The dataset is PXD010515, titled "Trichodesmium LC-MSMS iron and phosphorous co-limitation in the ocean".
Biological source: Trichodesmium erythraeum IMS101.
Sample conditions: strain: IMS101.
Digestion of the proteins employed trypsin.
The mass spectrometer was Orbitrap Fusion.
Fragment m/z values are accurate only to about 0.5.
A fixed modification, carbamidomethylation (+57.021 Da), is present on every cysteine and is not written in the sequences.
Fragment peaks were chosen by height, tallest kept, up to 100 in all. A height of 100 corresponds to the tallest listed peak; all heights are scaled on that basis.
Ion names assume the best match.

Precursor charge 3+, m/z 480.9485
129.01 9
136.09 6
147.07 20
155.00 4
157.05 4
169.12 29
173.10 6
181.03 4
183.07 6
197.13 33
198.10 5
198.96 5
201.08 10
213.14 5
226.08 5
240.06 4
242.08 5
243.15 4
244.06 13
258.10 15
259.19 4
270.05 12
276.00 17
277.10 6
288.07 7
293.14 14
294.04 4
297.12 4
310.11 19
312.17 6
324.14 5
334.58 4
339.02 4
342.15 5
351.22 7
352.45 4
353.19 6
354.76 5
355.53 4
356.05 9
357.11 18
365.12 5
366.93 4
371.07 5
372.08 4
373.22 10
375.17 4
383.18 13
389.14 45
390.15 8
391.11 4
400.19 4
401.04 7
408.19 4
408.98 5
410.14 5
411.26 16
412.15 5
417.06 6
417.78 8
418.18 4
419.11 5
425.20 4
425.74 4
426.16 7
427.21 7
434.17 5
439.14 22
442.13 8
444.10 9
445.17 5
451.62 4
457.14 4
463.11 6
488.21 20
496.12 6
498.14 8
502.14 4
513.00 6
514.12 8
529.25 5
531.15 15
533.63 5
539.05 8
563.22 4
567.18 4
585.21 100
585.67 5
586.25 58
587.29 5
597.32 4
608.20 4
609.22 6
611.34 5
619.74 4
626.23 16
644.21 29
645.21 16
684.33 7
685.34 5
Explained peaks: {"129.01": "y1-H2O", "147.07": "y1", "201.08": "b2", "258.10": "y2-H2O", "270.05": "b3-H2O", "276.00": "y2", "288.07": "b3", "293.14": "y5++", "383.18": "b4-H2O", "389.14": "y3", "390.15": "y3 M+1", "488.21": "y4", "529.25": "b5", "585.21": "y5", "626.23": "b6-H2O", "644.21": "b6", "645.21": "b6 M+1", "684.33": "y6"}
Plausible peptides:
* ISSIQDLVPVLEK, probability 99%
Cleavages seen: 10 of 12; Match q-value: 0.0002; Protein: Chaperonin GroEL 1 (groEL1, Q119S1); Residues whose order the peaks leave open: I1-S2, I4-Q5